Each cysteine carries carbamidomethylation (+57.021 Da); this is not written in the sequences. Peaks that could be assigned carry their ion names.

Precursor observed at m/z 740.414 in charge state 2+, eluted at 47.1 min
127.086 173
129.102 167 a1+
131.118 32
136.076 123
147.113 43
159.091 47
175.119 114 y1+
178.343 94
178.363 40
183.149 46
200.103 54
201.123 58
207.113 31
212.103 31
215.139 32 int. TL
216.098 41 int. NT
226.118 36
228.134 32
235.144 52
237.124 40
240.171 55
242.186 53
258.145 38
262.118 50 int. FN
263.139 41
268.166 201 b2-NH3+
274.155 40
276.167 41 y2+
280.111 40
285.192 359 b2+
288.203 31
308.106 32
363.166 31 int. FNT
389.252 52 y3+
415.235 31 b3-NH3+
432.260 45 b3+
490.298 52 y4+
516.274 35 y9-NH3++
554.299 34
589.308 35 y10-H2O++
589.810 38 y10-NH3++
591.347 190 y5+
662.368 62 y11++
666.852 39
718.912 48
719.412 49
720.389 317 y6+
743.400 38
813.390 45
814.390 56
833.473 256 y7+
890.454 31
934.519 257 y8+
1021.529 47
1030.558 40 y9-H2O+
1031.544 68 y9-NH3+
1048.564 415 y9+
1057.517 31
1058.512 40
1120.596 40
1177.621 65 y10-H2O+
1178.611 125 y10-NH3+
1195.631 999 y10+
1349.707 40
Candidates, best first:
- [Carbamyl]-IKFNTLETTLTR - 0.50
- IK[Carbamyl]FNTLETTLTR - 0.35
These differ only in where the modification sits.

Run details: organism=Arabidopsis thaliana. Enzyme: trypsin. Peptides were fragmented with HCD and the spectra were recorded on Orbitrap Fusion Lumos.